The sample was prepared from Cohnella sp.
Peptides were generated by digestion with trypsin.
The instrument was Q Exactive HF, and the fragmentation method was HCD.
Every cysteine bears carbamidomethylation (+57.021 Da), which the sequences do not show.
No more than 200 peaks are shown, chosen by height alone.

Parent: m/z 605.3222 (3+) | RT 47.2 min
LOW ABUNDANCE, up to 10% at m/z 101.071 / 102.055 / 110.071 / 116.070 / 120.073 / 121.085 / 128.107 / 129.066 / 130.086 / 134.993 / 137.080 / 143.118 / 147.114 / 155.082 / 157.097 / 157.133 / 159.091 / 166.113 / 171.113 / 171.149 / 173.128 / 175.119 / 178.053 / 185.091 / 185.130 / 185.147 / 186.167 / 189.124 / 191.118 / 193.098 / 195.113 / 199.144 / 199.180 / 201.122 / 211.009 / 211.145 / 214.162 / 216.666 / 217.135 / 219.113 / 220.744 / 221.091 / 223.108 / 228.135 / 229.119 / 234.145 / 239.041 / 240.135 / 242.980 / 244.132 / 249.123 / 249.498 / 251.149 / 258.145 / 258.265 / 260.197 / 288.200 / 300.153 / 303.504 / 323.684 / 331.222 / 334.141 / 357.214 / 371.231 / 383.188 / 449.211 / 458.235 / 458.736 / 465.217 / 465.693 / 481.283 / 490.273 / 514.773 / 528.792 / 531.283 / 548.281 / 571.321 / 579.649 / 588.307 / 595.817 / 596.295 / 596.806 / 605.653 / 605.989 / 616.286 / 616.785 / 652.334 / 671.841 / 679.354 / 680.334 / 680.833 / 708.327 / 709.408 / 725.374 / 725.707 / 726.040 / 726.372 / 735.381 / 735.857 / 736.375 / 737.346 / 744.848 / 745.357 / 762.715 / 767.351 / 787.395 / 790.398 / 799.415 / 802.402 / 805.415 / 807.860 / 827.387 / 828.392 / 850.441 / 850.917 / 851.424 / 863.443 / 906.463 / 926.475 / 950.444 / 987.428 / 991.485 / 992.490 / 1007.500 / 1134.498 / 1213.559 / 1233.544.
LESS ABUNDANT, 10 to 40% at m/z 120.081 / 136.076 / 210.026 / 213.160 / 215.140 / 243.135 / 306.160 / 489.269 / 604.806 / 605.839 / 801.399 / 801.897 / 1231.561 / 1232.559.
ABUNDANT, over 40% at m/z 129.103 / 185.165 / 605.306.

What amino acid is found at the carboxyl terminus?
Lysine, symbol K.

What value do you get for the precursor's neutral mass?
The m/z less the proton mass (1.00728), all multiplied by 3, is 1812.945 Da.

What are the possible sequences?
  LVIEKPFGYDYPSASK (99%)

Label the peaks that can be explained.
  102.055 imm. E
  120.081 imm. F
  121.085 imm. F iso1
  129.103 y1-H2O
  130.086 y1-NH3
  136.076 imm. Y
  137.080 imm. Y iso1
  147.114 y1
  185.165 a2
  186.167 a2 iso1
  213.160 b2
  214.162 b2 iso1
  234.145 y2
  371.231 internal IEK
  489.269 y5
  490.273 y5 iso1
  616.286 y11++
  616.785 y11++ iso1
  652.334 y6
  680.334 y12++
  680.833 y12++ iso1
  735.857 y13-H2O++
  744.848 y13++
  767.351 y7
  801.399 y14++
  801.897 y14++ iso1
  802.402 y14++ iso2
  850.917 y15++
  851.424 y15++ iso1
  987.428 y9
  1134.498 y10
  1213.559 y11-H2O
  1231.561 y11
  1232.559 y11 iso1

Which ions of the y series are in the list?
y1, y2, y5, y6, y7, y9, y10, y11, y12, y13, y14 and y15.

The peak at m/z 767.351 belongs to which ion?
The peak at m/z 767.351 comes from y7, that is, the last 7 residues (DYPSASK), charge 1+.

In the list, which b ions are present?
b2.